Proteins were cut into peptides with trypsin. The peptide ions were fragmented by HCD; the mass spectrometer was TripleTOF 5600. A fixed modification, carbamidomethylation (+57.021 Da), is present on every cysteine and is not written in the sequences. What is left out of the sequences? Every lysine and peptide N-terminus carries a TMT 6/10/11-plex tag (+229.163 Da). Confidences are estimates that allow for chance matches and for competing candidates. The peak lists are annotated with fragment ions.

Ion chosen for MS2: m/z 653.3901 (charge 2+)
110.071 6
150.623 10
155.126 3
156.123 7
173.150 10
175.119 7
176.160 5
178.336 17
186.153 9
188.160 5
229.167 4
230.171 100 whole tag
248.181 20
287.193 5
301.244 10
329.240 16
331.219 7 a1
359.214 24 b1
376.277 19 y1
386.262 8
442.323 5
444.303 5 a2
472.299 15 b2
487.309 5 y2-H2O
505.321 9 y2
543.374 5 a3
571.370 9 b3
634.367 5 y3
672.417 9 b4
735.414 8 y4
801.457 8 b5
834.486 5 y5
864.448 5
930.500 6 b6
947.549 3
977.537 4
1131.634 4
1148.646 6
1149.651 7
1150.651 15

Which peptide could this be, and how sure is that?
EIVTEEK [secure]